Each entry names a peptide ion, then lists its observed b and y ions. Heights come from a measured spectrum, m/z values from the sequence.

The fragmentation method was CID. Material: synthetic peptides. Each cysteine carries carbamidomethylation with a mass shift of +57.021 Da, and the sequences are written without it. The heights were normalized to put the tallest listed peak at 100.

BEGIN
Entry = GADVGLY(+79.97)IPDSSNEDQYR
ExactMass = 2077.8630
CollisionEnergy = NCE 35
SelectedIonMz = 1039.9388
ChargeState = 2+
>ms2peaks
466.241 [2%] = y3
513.267 [5%] = b6
581.268 [3%] = y4
710.310 [2%] = y5
756.296 [15%] = b7
783.809 [2%] = y12++
824.353 [5%] = y6
840.351 [2%] = y13++
869.380 [48%] = b8
911.385 [6%] = y7
918.396 [7%] = y15++
966.433 [5%] = b9
975.909 [18%] = y16++
998.417 [10%] = y8
1011.428 [4%] = y17++
1081.460 [3%] = b10
1113.444 [4%] = y9
1168.492 [3%] = b11
1210.497 [100%] = y10
1255.524 [2%] = b12
1323.581 [26%] = y11
1498.610 [2%] = b14
1566.611 [12%] = y12
1613.637 [2%] = b15
1679.695 [2%] = y13
1736.716 [3%] = y14
1741.695 [1%] = b16
1904.759 [2%] = b17
END

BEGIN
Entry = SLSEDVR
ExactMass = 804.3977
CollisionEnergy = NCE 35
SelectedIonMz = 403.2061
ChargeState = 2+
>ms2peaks
175.119 [1%] = y1
201.123 [34%] = b2
274.187 [12%] = y2
288.155 [3%] = b3
303.148 [3%] = y5++
359.690 [1%] = y6++
389.214 [3%] = y3
518.257 [5%] = y4
532.225 [6%] = b5
605.289 [100%] = y5
END

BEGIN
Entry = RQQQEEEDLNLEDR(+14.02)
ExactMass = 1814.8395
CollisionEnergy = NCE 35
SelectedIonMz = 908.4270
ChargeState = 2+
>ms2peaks
285.167 [2%] = b2
304.162 [10%] = y2
413.226 [3%] = b3
433.204 [1%] = y3
541.284 [4%] = b4
546.288 [3%] = y4
578.765 [1%] = b9++
660.331 [3%] = y5
670.327 [10%] = b5
692.329 [3%] = b11++
756.850 [4%] = b12++
773.415 [94%] = y6
799.369 [12%] = b6
888.442 [13%] = y7
928.412 [13%] = b7
1017.485 [12%] = y8
1043.439 [100%] = b8
1146.527 [13%] = y9
1156.523 [9%] = b9
1270.566 [8%] = b10
1275.570 [4%] = y10
1383.650 [4%] = b11
1403.629 [1%] = y11
1512.693 [23%] = b12
1531.687 [2%] = y12
1627.719 [39%] = b13
1659.746 [2%] = y13
END

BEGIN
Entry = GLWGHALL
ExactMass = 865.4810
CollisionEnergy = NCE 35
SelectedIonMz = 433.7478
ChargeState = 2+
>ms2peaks
132.102 [16%] = y1
171.113 [18%] = b2
245.186 [5%] = y2
276.140 [1%] = b5++
311.658 [2%] = b6++
348.695 [100%] = y6++
357.192 [8%] = b3
368.200 [64%] = b7++
405.237 [17%] = y7++
414.214 [1%] = b4
453.282 [1%] = y4
510.303 [24%] = y5
551.273 [4%] = b5
622.310 [5%] = b6
696.383 [70%] = y6
735.394 [85%] = b7
END

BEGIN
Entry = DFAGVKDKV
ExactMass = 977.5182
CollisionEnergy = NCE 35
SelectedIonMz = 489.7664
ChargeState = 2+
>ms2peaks
245.155 [4%] = y4++
246.181 [18%] = y2
263.103 [81%] = b2
323.200 [6%] = y6++
334.140 [24%] = b3
358.719 [75%] = y7++
361.208 [13%] = y3
391.161 [22%] = b4
431.227 [19%] = b8++
432.253 [100%] = y8++
588.372 [16%] = y5
618.325 [4%] = b6
645.393 [91%] = y6
716.430 [99%] = y7
733.352 [25%] = b7
861.446 [24%] = b8
END

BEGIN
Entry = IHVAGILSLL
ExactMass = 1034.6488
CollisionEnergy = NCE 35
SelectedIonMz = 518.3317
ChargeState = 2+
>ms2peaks
245.186 [27%] = y2
296.184 [7%] = b6++
332.218 [27%] = y3
396.242 [20%] = b8++
421.256 [7%] = b4
445.302 [87%] = y4
452.784 [100%] = b9++
461.790 [10%] = y9++
478.277 [3%] = b5
591.361 [93%] = b6
615.408 [3%] = y6
686.445 [3%] = y7
704.445 [57%] = b7
791.477 [63%] = b8
904.561 [37%] = b9
END

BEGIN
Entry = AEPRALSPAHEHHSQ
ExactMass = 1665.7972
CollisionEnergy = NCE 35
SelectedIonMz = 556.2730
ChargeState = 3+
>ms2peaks
201.087 [6%] = b2
234.108 [7%] = y2
371.167 [11%] = y3
387.668 [17%] = y6++
411.727 [9%] = b8++
447.246 [6%] = b9++
454.241 [6%] = b4
471.712 [15%] = y8++
508.226 [100%] = y4
515.775 [26%] = b10++
525.278 [6%] = b5
580.296 [20%] = b11++
637.269 [9%] = y5
638.362 [9%] = b6
648.826 [59%] = b12++
717.355 [52%] = b13++
725.394 [43%] = b7
733.866 [44%] = y13++
760.871 [26%] = b14++
774.328 [11%] = y6
893.484 [28%] = b9
942.418 [2%] = y8
1159.585 [2%] = b11
END

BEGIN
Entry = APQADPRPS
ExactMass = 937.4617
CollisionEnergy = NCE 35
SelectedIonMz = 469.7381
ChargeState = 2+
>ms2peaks
169.097 [2%] = b2
203.103 [3%] = y2
228.632 [1%] = y4++
297.156 [5%] = b3
359.204 [1%] = y3
368.193 [6%] = b4
368.690 [1%] = b7++
385.693 [11%] = y7++
434.220 [27%] = y8++
456.257 [100%] = y4
483.220 [64%] = b5
571.283 [5%] = y5
642.321 [9%] = y6
736.374 [3%] = b7
770.379 [9%] = y7
END

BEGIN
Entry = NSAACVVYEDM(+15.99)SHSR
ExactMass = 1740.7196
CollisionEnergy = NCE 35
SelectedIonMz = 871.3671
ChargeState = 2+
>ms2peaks
262.151 [3%] = y2
273.119 [5%] = b3
344.156 [5%] = b4
399.210 [3%] = y3
486.242 [13%] = y4
504.187 [5%] = b5
570.243 [6%] = y9++
603.255 [12%] = b6
633.277 [23%] = y5
699.792 [12%] = y11++
702.324 [14%] = b7
735.311 [18%] = y12++
748.304 [25%] = y6
770.830 [16%] = y13++
814.346 [12%] = y14++
877.347 [5%] = y7
994.430 [4%] = b9
1040.410 [100%] = y8
1109.457 [8%] = b10
1139.479 [63%] = y9
1238.547 [22%] = y10
1256.492 [4%] = b11
1343.524 [2%] = b12
1398.578 [20%] = y11
1469.615 [8%] = y12
1480.583 [5%] = b13
1567.615 [4%] = b14
END

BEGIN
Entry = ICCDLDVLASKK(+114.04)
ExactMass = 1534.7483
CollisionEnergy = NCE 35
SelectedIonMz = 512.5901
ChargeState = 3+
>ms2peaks
261.156 [10%] = y1
274.122 [5%] = b2
330.706 [25%] = y5++
380.240 [7%] = y6++
389.251 [15%] = y2
434.153 [3%] = b3
437.753 [6%] = y7++
476.283 [51%] = y3
494.295 [52%] = y8++
547.320 [100%] = y4
549.180 [7%] = b4
551.809 [3%] = y9++
631.824 [11%] = y10++
638.307 [11%] = b11++
660.404 [48%] = y5
662.264 [5%] = b5
711.839 [22%] = y11++
759.472 [5%] = y6
777.291 [36%] = b6
876.359 [57%] = b7
989.443 [2%] = b8
END

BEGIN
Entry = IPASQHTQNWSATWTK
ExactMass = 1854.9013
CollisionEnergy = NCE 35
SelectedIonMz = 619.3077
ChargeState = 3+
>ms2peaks
432.222 [2%] = b8++
489.244 [3%] = b9++
535.287 [2%] = y4
582.283 [100%] = b10++
606.325 [3%] = y5
634.331 [1%] = b6
693.357 [7%] = y6
735.378 [1%] = b7
787.871 [5%] = y13++
823.390 [24%] = y14++
863.437 [5%] = b8
871.916 [29%] = y15++
879.436 [2%] = y7
993.479 [3%] = y8
END

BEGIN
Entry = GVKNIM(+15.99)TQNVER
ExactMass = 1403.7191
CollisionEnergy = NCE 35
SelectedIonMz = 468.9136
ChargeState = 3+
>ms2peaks
157.097 [6%] = b2
175.119 [3%] = y1
259.140 [1%] = y4++
285.192 [1%] = b3
304.162 [13%] = y2
323.169 [3%] = y5++
330.181 [19%] = b6++
373.693 [17%] = y6++
380.705 [9%] = b7++
399.235 [6%] = b4
403.230 [21%] = y3
444.734 [17%] = b8++
447.211 [54%] = y7++
501.755 [10%] = b9++
503.753 [4%] = y8++
512.319 [11%] = b5
517.273 [47%] = y4
551.290 [31%] = b10++
560.774 [11%] = y9++
615.811 [67%] = b11++
624.822 [100%] = y10++
645.331 [13%] = y5
659.354 [9%] = b6
746.379 [24%] = y6
760.402 [4%] = b7
END

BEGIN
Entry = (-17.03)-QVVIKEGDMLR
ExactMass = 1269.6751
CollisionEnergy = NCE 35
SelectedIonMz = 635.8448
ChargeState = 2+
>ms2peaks
288.203 [2%] = y2
310.176 [11%] = b3
340.703 [1%] = b6++
419.243 [46%] = y3
423.260 [8%] = b4
424.718 [27%] = y7++
481.260 [25%] = y8++
530.795 [11%] = y9++
534.270 [5%] = y4
551.355 [3%] = b5
591.292 [63%] = y5
680.398 [16%] = b6
720.334 [100%] = y6
848.429 [74%] = y7
852.446 [28%] = b8
961.514 [12%] = y8
983.487 [5%] = b9
1096.571 [2%] = b10
END

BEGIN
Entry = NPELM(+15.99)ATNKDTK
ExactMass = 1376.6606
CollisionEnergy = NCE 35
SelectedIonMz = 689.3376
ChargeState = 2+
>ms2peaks
212.103 [6%] = b2
248.160 [50%] = y2
341.146 [12%] = b3
363.187 [9%] = y3
454.230 [9%] = b4
491.282 [6%] = y4
519.268 [6%] = y9++
565.761 [6%] = b10++
583.790 [28%] = y10++
601.265 [9%] = b5
605.325 [9%] = y5
616.285 [9%] = b11++
632.316 [53%] = y11++
672.302 [22%] = b6
706.373 [12%] = y6
773.350 [3%] = b7
777.410 [22%] = y7
924.445 [31%] = y8
1015.488 [3%] = b9
1037.530 [28%] = y9
1130.515 [100%] = b10
1166.572 [3%] = y10
1231.562 [12%] = b11
END